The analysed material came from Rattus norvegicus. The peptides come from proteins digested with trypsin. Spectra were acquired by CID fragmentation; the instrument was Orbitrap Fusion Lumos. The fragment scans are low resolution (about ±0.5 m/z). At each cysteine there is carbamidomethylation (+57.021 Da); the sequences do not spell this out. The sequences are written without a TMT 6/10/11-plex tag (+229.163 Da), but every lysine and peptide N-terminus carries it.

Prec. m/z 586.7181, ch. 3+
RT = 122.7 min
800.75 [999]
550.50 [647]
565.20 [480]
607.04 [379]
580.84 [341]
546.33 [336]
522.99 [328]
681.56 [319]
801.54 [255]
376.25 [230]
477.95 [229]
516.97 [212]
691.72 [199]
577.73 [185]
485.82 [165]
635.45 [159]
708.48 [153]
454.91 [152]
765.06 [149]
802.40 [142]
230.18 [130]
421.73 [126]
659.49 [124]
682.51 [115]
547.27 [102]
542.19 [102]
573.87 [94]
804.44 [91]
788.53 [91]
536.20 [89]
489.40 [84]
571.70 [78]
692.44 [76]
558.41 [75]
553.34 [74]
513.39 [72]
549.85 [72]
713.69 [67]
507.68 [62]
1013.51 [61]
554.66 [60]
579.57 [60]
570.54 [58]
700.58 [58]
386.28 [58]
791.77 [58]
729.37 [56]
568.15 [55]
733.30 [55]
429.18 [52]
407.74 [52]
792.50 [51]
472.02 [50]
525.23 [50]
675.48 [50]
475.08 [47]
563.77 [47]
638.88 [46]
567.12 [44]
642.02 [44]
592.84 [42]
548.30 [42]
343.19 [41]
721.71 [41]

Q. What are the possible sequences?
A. LKAAQEIGIK (99%)

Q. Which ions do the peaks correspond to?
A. y1 = 376.25, y2 = 489.40, y3 = 546.33, y4 = 659.49, y5 = 788.53, y9²⁺ = 708.48, b1 = 343.19, b2 = 700.58, b4²⁺ = 421.73, b6²⁺ = 550.50, b7²⁺ = 607.04, b8²⁺ = 635.45, prec-H2O³⁺ = 580.84, y3 iso1 = 547.27

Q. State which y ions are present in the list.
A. y1, y2, y3, y4, y5 and y9.

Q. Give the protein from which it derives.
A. C-1-tetrahydrofolate synthase, cytoplasmic (Mthfd1, P27653), residues 57 to 66.

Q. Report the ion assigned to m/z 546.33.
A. m/z 546.33 = y3; the last 3 residues (GIK), charge 1+.

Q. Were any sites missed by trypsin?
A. Cleavage did not occur after K2; the total is 1.